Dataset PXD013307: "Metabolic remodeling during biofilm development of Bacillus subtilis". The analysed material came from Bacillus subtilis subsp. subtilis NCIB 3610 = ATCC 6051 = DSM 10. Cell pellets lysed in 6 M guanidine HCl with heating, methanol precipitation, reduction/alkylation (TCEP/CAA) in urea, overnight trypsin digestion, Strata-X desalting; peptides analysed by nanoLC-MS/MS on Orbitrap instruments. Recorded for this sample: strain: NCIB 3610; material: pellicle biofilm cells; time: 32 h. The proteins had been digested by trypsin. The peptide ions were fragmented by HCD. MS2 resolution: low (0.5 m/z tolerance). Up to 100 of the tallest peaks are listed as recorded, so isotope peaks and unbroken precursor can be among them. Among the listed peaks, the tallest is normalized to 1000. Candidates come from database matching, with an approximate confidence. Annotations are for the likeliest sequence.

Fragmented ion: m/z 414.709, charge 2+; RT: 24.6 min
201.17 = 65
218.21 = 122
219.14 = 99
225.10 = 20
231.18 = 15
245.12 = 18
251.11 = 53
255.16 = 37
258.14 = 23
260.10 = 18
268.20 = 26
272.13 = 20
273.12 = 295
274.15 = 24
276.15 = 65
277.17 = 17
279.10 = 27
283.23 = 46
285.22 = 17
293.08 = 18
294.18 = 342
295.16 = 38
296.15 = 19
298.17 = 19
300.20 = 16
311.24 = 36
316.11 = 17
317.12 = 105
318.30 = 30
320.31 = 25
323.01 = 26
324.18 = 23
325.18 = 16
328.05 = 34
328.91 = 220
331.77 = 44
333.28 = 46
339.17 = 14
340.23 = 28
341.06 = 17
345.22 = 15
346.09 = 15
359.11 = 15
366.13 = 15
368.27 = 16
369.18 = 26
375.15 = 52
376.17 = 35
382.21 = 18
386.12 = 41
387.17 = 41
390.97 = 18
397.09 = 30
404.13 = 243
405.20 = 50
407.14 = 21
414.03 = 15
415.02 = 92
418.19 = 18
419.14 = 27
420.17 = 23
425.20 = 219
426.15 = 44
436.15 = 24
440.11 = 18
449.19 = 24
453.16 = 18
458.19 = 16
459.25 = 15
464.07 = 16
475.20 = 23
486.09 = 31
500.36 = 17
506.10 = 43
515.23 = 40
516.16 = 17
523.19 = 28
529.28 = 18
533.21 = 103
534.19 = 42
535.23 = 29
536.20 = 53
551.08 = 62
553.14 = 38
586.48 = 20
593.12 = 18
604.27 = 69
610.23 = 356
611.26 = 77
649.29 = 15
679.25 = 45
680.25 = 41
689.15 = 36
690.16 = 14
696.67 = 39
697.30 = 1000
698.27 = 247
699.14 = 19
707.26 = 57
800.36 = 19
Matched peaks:
* 404.13 = y4
* 425.20 = b4
* 218.21 = y2
* 533.21 = y5
* 604.27 = y6
* 405.20 = y4 13C
* 333.28 = y3
* 426.15 = b4 13C
* 534.19 = y5 13C
* 387.17 = y4-NH3
* 515.23 = y5-H2O
* 279.10 = b3-NH3
* 268.20 = a3
* 407.14 = b4-H2O
* 225.10 = b2
* 516.16 = y5-H2O 13C
Top hit: [-17.0265]-QLAEADAK
Estimated probability: 99%
Modifications: cyclisation to pyroglutamate on the N-terminus
Formula: C35H57N9O14
Monoisotopic mass: 827.4025 Da
Explained intensity: 19%
Cleavages seen: 5 of 7
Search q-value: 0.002
Species: Bacillus subtilis
Precursor neutral mass: 827.403 Da
Residues whose order the peaks leave open: Q1-L2, A7-K8